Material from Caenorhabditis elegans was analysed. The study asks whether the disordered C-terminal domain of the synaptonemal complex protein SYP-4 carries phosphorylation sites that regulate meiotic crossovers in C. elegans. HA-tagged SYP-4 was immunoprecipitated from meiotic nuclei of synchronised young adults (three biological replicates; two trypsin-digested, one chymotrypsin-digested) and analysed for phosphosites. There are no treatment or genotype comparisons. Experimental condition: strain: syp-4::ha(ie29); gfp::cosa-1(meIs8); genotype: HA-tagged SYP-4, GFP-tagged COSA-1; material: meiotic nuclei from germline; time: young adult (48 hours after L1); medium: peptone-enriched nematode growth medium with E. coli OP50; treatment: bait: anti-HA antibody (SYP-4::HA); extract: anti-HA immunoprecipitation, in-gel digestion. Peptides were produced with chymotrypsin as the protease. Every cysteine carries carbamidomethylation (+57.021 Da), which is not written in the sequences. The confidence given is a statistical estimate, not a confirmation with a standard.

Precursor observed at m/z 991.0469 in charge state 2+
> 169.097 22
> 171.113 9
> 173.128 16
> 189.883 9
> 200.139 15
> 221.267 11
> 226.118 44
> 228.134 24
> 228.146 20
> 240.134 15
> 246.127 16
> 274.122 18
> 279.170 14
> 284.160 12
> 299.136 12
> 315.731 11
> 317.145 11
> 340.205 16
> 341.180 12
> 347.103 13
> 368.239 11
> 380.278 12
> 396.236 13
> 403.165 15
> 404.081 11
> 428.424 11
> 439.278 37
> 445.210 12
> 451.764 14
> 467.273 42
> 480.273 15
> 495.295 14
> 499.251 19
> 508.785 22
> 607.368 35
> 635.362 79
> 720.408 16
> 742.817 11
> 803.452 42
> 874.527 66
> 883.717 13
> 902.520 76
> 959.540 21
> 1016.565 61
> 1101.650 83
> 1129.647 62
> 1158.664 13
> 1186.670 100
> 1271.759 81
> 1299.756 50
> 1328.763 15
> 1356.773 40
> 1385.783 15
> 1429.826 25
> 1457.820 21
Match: RAPAAPAPAVGGLGLGTGTSLF, almost certain, 99%
Elemental formula: C89H145N25O26; Matched intensity: 76%; From protein: Nucleoporin p58/p45 (npp-4, Q9XWK3); Taxon: Caenorhabditis elegans
Annotated peaks: 279.170 [y2], 228.146 [b2], 396.236 [b4], 467.273 [b5], 635.362 [b7], 803.452 [b9], 902.520 [b10], 959.540 [b11], 480.273 [b11^2], 1016.565 [b12], 508.785 [b12^2], 1129.647 [b13], 1186.670 [b14], 1299.756 [b15], 1356.773 [b16], 1457.820 [b17], 720.408 [b17-H2O^2], 368.239 [a4], 439.278 [a5], 607.368 [a7], 874.527 [a10], 1101.650 [a13], 1271.759 [a15], 1429.826 [a17], 169.097 [int(AP)], 171.113 [int(AV)], 228.134 [int(AVG)], 240.134 [int(APA)], 317.145 [int(GTGT)], 495.295 [int(PAVGGL)]